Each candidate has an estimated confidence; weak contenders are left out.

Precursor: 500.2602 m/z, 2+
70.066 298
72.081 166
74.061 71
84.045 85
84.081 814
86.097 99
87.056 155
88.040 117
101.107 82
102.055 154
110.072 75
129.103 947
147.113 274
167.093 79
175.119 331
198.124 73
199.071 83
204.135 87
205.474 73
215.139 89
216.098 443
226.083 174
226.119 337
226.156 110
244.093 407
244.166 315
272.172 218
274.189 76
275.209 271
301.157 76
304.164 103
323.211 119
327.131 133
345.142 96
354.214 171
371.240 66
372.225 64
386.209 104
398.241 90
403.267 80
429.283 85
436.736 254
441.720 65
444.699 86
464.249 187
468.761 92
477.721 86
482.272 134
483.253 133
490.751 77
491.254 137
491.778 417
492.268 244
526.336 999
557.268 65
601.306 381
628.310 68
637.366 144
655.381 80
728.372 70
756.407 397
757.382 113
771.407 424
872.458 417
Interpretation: NETEPPKGK
Reliability: near certain
PTMs: none | Formula: C42H70N12O16 | Intensity explained: 45% | Bond coverage: 6 of 8 | Protein's organism: Homo sapiens | Residues the ladder does not order: N1-E2, P6-K7
Fragment annotation:
y5: 526.336
y1-H2O: 129.103
imm K-NH3: 84.081
a2: 216.098
b2: 244.093
imm P: 70.066
y1: 147.113
b2-H2O: 226.083
a1: 87.056
imm E: 102.055
y6-H2O: 637.366
precursor-H2O++: 491.254
b3-H2O: 327.131
int(PPK): 323.211
b3: 345.142
y2: 204.135
imm E-H2O: 84.045
y4: 429.283
imm K: 101.107
y6: 655.381
imm T: 74.061

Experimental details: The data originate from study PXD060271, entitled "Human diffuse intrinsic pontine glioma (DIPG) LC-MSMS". The sample analysed here came from Homo sapiens. The peptides result from digestion with trypsin. Fragmentation was carried out by HCD, with Q Exactive HF as the instrument.